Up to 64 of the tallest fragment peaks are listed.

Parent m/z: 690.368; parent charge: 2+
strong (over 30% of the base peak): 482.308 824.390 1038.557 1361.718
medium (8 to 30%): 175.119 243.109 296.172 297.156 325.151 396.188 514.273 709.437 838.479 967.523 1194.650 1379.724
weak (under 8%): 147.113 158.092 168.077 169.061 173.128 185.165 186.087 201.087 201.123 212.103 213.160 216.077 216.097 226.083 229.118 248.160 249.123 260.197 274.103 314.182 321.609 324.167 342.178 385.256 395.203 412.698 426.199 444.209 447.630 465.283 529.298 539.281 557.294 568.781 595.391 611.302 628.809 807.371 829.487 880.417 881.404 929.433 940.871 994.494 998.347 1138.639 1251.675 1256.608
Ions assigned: 175.12 -> y1 | 385.26 -> y3 | 482.31 -> y4 | 595.39 -> y5 | 709.44 -> y6 | 838.48 -> y7 | 967.52 -> y8 | 1038.56 -> y9 | 1194.65 -> y11 | 1251.68 -> y12 | 186.09 -> b2 | 243.11 -> b3 | 342.18 -> b4 | 465.28 -> y4-NH3 | 168.08 -> b2-H2O | 169.06 -> b2-NH3 | 226.08 -> b3-NH3 | 324.17 -> b4-H2O | 325.15 -> b4-NH3 | 395.20 -> b5-H2O | 396.19 -> b5-NH3 | 880.42 -> b9-H2O | 881.40 -> b9-NH3 | 158.09 -> a2 | 314.18 -> a4 | 1379.72 -> p | 201.09 -> int AE
Interpretation: QGGVAEENLPPIR - 0.99
Modified residues: none
Theoretical neutral mass: 1378.7205 Da
Share of listed intensity explained: 55%
From protein: RNA polymerase II-associated protein 3 (Rpap3, Q9D706)
Stretches of unproven order: P11-I12

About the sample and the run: Source species: Mus musculus. Sample details: material: RNA pull-down eluate from differentiated neuronal cell lysate; extract: desthiobiotinylated RNA affinity purification. The protein sample was treated with trypsin for digestion. The instrument was Q Exactive HF. Note that fragments of known charge are reported as if singly charged.